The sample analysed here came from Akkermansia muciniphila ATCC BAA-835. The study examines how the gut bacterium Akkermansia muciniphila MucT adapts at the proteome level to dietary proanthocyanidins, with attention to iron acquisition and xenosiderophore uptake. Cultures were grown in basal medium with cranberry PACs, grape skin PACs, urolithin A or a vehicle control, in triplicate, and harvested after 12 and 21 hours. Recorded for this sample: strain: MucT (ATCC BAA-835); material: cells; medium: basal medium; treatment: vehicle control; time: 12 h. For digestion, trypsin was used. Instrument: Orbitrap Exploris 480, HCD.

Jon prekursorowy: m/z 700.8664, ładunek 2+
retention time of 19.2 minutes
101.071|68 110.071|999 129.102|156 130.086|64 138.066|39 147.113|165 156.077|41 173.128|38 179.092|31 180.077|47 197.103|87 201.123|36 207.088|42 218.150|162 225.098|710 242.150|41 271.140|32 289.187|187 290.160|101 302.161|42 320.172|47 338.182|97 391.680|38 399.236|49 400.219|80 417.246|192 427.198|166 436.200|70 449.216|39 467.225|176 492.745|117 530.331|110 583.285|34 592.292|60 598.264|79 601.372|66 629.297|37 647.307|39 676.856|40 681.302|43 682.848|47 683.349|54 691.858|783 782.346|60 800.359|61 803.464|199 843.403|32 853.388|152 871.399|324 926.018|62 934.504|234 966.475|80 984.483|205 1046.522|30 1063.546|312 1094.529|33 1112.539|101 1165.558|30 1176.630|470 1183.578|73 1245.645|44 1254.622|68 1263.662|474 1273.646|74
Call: HSLEMTTAIQAAK (confidence 0.99)
Monoisotopic mass: 1399.7129 Da; Precursor mass error: +3.8 ppm; Explained intensity: 92%; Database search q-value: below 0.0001; Measured neutral mass: 1399.718 Da
Matched peaks: 101.071 -> Q immonium | 110.071 -> H immonium | 129.102 -> y1-H2O | 130.086 -> y1-NH3 | 147.113 -> y1 | 197.103 -> a2 | 201.123 -> y2-NH3 | 207.088 -> b2-H2O | 218.150 -> y2 | 225.098 -> b2 | 242.150 -> internal IQ | 271.140 -> internal QAA | 289.187 -> y3 | 320.172 -> b3-H2O | 338.182 -> b3 | 391.680 -> b7-H2O++ | 399.236 -> y4-H2O | 400.219 -> y4-NH3 | 417.246 -> y4 | 427.198 -> b8-H2O++ | 436.200 -> b8++ | 449.216 -> b4-H2O | 467.225 -> b4 | 492.745 -> b9++ | 530.331 -> y5 | 583.285 -> b11-H2O++ | 592.292 -> b11++ | 598.264 -> b5 | 601.372 -> y6 | 681.302 -> b6-H2O | 691.858 -> precursor-H2O++ | 782.346 -> b7-H2O | 800.359 -> b7 | 803.464 -> y8 | 843.403 -> a8 | 853.388 -> b8-H2O | 871.399 -> b8 | 934.504 -> y9 | 966.475 -> b9-H2O | 984.483 -> b9 | 1046.522 -> y10-NH3 | 1063.546 -> y10 | 1094.529 -> b10-H2O | 1112.539 -> b10 | 1165.558 -> b11-H2O | 1176.630 -> y11 | 1183.578 -> b11 | 1245.645 -> y12-H2O | 1254.622 -> b12 | 1263.662 -> y12